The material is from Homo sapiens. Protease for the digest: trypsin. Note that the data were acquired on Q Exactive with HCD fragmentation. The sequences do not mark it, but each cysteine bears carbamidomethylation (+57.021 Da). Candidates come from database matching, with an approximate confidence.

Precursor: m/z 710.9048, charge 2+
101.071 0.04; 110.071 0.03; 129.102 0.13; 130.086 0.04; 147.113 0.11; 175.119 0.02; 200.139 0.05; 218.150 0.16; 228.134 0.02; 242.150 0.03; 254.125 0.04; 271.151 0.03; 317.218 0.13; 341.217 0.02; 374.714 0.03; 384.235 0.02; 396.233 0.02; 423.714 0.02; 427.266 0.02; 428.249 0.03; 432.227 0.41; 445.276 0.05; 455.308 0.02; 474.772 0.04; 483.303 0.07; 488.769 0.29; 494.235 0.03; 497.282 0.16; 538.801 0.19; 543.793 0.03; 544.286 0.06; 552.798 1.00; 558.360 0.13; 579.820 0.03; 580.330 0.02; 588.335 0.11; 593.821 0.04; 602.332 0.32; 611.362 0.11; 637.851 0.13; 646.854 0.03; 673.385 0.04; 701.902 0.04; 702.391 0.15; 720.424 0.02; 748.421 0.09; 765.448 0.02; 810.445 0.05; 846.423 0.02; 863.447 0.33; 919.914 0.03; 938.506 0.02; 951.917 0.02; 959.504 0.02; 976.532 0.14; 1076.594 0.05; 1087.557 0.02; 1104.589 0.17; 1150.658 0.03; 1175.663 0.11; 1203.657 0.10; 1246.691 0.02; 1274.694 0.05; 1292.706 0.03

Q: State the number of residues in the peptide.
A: It has 12 residues.

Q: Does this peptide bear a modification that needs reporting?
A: No, none to report.

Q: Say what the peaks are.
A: 147.113 is y1 +K; 218.150 is y2 +A; 317.218 is y3 +V; 445.276 is y4 +Q; 558.360 is y5 +L; 673.385 is y6 +D; 810.445 is y7 +H; 938.506 is y8 +Q; 1150.658 is y10 +LV; 271.151 is b2 +NR; 384.235 is b3 +L; 483.303 is b4 +V; 611.362 is b5 +Q; 748.421 is b6 +H; 374.714 is b6^2; 863.447 is b7 +D; 432.227 is b7^2; 976.532 is b8 +L; 488.769 is b8^2; 1104.589 is b9 +Q; 552.798 is b9^2; 1203.657 is b10 +V; 602.332 is b10^2; 1274.694 is b11 +A; 637.851 is b11^2; 129.102 is y1-H2O; 130.086 is y1-NH3; 200.139 is y2-H2O; 427.266 is y4-H2O; 428.249 is y4-NH3; 254.125 is b2-NH3; 846.423 is b7-NH3; 423.714 is b7-NH3^2; 959.504 is b8-NH3; 1087.557 is b9-NH3; 543.793 is b9-H2O^2; 544.286 is b9-NH3^2; 593.821 is b10-NH3^2; 455.308 is a4; 720.424 is a6; 1076.594 is a9; 1175.663 is a10; 701.902 is p-H2O^2; 702.391 is p-NH3^2; 228.134 is internal-VQ; 242.150 is internal-LQ; 341.217 is internal-LVQ; 494.235 is internal-QHDL; 101.071 is Imm-Q; 110.071 is Imm-H

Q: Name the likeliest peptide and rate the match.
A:
1. NRLVQHDLQVAK, 0.99